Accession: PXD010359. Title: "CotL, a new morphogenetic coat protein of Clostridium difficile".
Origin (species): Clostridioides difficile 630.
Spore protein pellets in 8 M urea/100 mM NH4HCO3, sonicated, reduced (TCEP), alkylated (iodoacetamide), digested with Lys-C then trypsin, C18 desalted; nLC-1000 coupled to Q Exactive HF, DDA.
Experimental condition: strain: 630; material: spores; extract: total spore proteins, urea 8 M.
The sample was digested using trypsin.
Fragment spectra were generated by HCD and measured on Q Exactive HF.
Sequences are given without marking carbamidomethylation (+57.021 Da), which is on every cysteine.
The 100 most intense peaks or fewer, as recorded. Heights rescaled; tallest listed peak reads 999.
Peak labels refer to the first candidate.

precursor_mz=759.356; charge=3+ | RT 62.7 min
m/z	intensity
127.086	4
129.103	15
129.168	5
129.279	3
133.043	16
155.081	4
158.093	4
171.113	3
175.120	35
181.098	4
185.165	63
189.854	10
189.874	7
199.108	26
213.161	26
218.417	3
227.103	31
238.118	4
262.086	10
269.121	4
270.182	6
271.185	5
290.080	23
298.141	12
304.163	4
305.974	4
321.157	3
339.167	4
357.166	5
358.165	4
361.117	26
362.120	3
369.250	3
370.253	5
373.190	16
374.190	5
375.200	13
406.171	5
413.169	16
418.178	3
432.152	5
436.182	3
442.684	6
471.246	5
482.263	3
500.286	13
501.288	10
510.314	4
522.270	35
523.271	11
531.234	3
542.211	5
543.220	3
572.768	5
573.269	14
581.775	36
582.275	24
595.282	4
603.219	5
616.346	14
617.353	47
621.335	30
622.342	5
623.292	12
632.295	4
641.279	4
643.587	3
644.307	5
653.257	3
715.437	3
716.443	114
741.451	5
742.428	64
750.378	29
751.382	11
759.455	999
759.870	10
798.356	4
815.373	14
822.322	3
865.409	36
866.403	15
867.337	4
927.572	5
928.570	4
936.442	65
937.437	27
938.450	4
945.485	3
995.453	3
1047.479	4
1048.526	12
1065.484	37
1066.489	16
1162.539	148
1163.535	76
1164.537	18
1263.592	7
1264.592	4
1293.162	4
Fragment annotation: [(175.120, "y1"), (304.163, "y2"), (375.200, "y3"), (522.270, "y4"), (621.335, "y5"), (750.378, "y6"), (865.409, "y7"), (936.442, "y8"), (1065.484, "y9"), (1162.539, "y10"), (581.775, "y10++"), (1263.592, "y11"), (632.295, "y11++"), (213.161, "b2"), (373.190, "b3"), (573.269, "b5"), (644.307, "b6"), (815.373, "b8"), (158.093, "y1-NH3"), (1047.479, "y9-H2O"), (572.768, "y10-H2O++"), (623.292, "y11-H2O++"), (798.356, "b8-NH3"), (995.453, "b10-H2O"), (185.165, "a2"), (127.086, "internal GP-CO"), (155.081, "internal GP"), (171.113, "internal PT-CO"), (181.098, "internal PT-H2O"), (199.108, "internal PT"), (227.103, "internal PE"), (262.086, "internal CE-CO"), (290.080, "internal CE"), (298.141, "internal PEA"), (361.117, "internal CEA"), (413.169, "internal PEAD"), (432.152, "internal CEAA"), (542.211, "internal PEADE"), (641.279, "internal PEADEV"), (133.043, "Imm-C(cam)"), (362.120, "internal CEA M+1"), (374.190, "b3 M+1"), (523.271, "y4 M+1"), (582.275, "y10++ M+1"), (622.342, "y5 M+1"), (751.382, "y6 M+1"), (937.437, "y8 M+1"), (1066.489, "y9 M+1"), (1163.535, "y10 M+1"), (1164.537, "y10 M+2"), (1264.592, "y11 M+1")]
Potential peptides:
- LVCEAANGPTTPEADEVFAER (99%)
Mods: only the fixed ones | Formula: C96H150N26O36S | Matched intensity: 41% | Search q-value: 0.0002 | Source protein: NAD-specific glutamate dehydrogenase (gluD, P27346) | Species: Clostridioides difficile | Precursor neutral mass: 2275.046 Da | Stretches of unproven order: L1-V2, E4-A5, N7-G8, P9-T10